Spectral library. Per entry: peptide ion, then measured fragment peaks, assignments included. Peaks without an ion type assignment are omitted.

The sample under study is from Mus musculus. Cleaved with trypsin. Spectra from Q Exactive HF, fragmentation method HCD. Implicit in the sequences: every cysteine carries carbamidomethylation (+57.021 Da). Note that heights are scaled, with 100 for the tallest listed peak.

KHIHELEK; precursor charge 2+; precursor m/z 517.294
129.102 / 100 = y1-H2O
130.086 / 24 = y1-NH3
147.112 / 66 = y1
258.143 / 14 = y2-H2O
266.160 / 7 = b2
276.154 / 10 = y2
379.243 / 6 = b3
380.191 / 13 = int. IHE
389.239 / 6 = y3
444.239 / 7 = b7++
453.244 / 38 = y7++
508.285 / 5 = precursor-H2O++
508.782 / 9 = precursor-NH3++
509.234 / 5 = int. HELE
637.328 / 6 = y5-H2O
645.345 / 5 = b5
655.338 / 25 = y5
768.420 / 28 = y6
887.475 / 9 = b7
905.477 / 17 = y7
Est. probability: 90%